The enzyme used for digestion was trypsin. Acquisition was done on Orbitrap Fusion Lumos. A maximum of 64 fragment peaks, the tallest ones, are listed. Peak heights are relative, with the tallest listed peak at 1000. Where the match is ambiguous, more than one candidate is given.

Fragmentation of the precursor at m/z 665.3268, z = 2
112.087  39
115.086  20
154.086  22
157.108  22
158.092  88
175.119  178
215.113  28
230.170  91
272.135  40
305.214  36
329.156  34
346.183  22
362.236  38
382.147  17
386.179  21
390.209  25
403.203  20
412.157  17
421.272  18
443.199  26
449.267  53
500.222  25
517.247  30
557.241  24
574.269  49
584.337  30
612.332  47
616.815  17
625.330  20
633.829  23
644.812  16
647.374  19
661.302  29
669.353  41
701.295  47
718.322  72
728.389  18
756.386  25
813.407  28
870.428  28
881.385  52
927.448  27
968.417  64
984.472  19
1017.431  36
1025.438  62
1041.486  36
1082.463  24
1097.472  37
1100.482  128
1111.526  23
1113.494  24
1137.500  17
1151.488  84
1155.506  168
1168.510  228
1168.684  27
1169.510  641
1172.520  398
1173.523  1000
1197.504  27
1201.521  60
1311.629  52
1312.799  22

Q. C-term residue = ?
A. R = arginine.

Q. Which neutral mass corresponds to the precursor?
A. (m/z − 1.00728) × 2 = 1328.639 Da.

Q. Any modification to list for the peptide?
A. Yes. On the peptide: a TMTpro tag on the N-terminus.

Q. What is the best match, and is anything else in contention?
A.
1) [TMTpro]-GSYGSGGGGGGGR: confident

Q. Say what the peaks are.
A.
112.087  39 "Imm-R-NH3"
115.086  20 "?"
154.086  22 "?"
157.108  22 "y1-H2O"
158.092  88 "y1-NH3"
175.119  178 "y1"
215.113  28 "y2-NH3"
230.170  91 "?"
272.135  40 "y3-NH3"
305.214  36 "cleaved tag"
329.156  34 "y4-NH3"
346.183  22 "y4"
362.236  38 "b1"
382.147  17 "?"
386.179  21 "y5-NH3"
390.209  25 "?"
403.203  20 "y5"
412.157  17 "?"
421.272  18 "a2"
443.199  26 "y6-NH3"
449.267  53 "b2"
500.222  25 "y7-NH3"
517.247  30 "y7"
557.241  24 "y8-NH3"
574.269  49 "y8"
584.337  30 "a3"
612.332  47 "b3"
616.815  17 "?"
625.330  20 "?"
633.829  23 "?"
644.812  16 "?"
647.374  19 "?"
661.302  29 "y9"
669.353  41 "b4"
701.295  47 "y10-NH3"
718.322  72 "y10"
728.389  18 "a5"
756.386  25 "b5"
813.407  28 "b6"
870.428  28 "b7"
881.385  52 "y11"
927.448  27 "b8"
968.417  64 "y12"
984.472  19 "b9"
1017.431  36 "?"
1025.438  62 "?"
1041.486  36 "b10"
1082.463  24 "?"
1097.472  37 "?"
1100.482  128 "?"
1111.526  23 "?"
1113.494  24 "?"
1137.500  17 "?"
1151.488  84 "?"
1155.506  168 "?"
1168.510  228 "?"
1168.684  27 "?"
1169.510  641 "?"
1172.520  398 "?"
1173.523  1000 "?"
1197.504  27 "?"
1201.521  60 "?"
1311.629  52 "?"
1312.799  22 "?"

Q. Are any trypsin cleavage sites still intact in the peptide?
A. It has none.

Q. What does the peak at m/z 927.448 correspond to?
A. The ion b8 accounts for m/z 927.448: the first 8 residues (GSYGSGGG), charge 1+.

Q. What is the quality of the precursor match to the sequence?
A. That is an error of -0.3 ppm, since the calculated m/z is 665.3270.